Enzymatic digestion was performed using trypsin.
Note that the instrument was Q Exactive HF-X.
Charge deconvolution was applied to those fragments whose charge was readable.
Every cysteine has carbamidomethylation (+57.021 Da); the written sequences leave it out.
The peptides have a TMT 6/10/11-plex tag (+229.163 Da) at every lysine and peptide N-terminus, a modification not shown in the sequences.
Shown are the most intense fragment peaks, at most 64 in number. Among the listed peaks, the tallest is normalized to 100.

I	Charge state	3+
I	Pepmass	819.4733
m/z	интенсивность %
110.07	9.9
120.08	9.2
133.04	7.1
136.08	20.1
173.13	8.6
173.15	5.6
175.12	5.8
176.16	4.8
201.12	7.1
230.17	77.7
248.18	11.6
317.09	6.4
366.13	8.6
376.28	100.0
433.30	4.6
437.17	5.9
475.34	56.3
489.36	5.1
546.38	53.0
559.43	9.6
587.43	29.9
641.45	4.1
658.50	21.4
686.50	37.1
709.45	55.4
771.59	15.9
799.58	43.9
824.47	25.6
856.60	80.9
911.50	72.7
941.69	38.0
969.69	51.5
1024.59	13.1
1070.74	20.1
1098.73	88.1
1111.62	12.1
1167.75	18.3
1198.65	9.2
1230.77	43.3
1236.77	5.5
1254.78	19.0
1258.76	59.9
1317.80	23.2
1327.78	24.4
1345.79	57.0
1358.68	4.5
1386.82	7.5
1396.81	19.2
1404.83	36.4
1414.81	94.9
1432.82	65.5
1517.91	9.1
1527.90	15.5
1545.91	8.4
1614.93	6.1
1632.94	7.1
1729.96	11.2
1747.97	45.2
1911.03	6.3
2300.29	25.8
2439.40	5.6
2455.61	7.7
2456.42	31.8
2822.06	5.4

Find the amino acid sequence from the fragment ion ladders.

Precursor m/z 819.4733 at 3+ works out to 2455.398 Da neutral mass.

y series, C-terminal residue first, counted from water plus a proton (19.018):
y1 376.28: +357.26 = K(+229.16)
y2 475.34: +99.06 = V
y3 546.38: +71.04 = A
y4 709.45: +163.07 = Y
y5 824.47: +115.02 = D
y6 911.50: +87.03 = S
y7 1024.59: +113.09 = L/I
y8 1111.62: +87.03 = S
y9 1198.65: +87.03 = S
y10 1358.68: +160.03 = C(+57.02)
MH+ - last y ion: 1097.73 = a gap that this step does not resolve

b-ion series, N-terminus onward, starting at 1.007 (a proton):
b1 587.43: +586.42 = K(+229.16) with the terminal +229.16
b2 686.50: +99.07 = V
b3 799.58: +113.08 = L/I
b4 856.60: +57.02 = G
b5 969.69: +113.09 = L/I
b6 1098.73: +129.04 = E
b7 1258.76: +160.03 = C(+57.02)
b8 1345.79: +87.03 = S
b9 1432.82: +87.03 = S
b10 1545.91: +113.09 = L/I
b11 1632.94: +87.03 = S
b12 1747.97: +115.03 = D
b13 1911.03: +163.06 = Y
How far from the last b ion to MH+ minus water? 527.36 = a gap that this step does not resolve

The matched sequence, KVIGIECSSISDYAVK, has a theoretical mass of 2455.396 Da. The masses do not tell L from I, so that choice is not read from the ladders.

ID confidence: 0.99
Interpreted peaks:
m/z 376.28: y1+
m/z 1414.81: b9-H2O+
m/z 1098.73: b6+
m/z 856.60: b4+
m/z 230.17: cleaved tag
m/z 911.50: y6+
m/z 1432.82: b9+
m/z 1258.76: b7+
m/z 1345.79: b8+
m/z 475.34: y2+
m/z 709.45: y4+
m/z 546.38: y3+
m/z 969.69: b5+
m/z 1747.97: b12+
m/z 799.58: b3+
m/z 1230.77: a7+
m/z 941.69: a5+
m/z 686.50: b2+
m/z 1404.83: a9+
m/z 587.43: b1+
m/z 824.47: y5+
m/z 1327.78: b8-H2O+
m/z 1317.80: a8+
m/z 658.50: a2+
m/z 136.08: immonium Y
m/z 1070.74: a6+
m/z 771.59: a3+
m/z 1527.90: b10-H2O+
m/z 1024.59: y7+
m/z 1111.62: y8+
m/z 1729.96: b12-H2O+
m/z 559.43: a1+
m/z 1198.65: y9+
m/z 1517.91: a10+
m/z 173.13: internal SI-CO
m/z 366.13: internal SDY
m/z 1545.91: b10+
m/z 201.12: internal SI
m/z 133.04: immonium C(cam)
m/z 1632.94: b11+
m/z 1911.03: b13+
m/z 1614.93: b11-H2O+
m/z 437.17: internal SDYA
m/z 1358.68: y10+